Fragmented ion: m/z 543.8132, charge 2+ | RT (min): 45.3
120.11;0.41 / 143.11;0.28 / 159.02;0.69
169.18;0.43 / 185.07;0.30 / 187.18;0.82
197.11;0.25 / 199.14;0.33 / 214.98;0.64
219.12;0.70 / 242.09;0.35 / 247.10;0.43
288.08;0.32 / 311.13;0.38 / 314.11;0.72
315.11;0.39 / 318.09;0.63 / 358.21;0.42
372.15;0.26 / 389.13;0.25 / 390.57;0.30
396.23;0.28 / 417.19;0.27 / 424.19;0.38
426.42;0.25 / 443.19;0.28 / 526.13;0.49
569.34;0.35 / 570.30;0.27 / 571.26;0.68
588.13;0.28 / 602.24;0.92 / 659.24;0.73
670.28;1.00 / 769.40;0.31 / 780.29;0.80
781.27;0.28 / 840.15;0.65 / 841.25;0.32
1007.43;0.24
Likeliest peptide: VFAVVITDGR[Label:13C(6)15N(4)]
Estimated confidence: very strong, 99%
Molecular formula: C43[13C]6H81N9[15N]4O14; Monoisotopic mass: 1085.6109 Da; Intensity explained: 29%; Bond coverage: 6 of 9; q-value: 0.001; Stretches of unproven order: V1-F2, I6-D8
Peaks accounted for: 185.07 (y1); 242.09 (y2); 571.26 (y5); 670.28 (y6); 769.40 (y7); 247.10 (b2); 318.09 (b3); 417.19 (b4); 219.12 (a2); 389.13 (a4); 120.11 (imm F)

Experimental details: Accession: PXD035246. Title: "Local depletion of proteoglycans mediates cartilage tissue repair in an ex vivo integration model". Sample origin: Sus scrofa domesticus. Conditions of this sample: material: articular cartilage explant; medium: SILAC DMEM with 10% dialyzed FBS, heavy arginine and lysine. Protein digestion was performed with trypsin. Mass spectrometer: Orbitrap Fusion Lumos. Fragmentation method: HCD. Fragment m/z values are accurate only to about 0.5.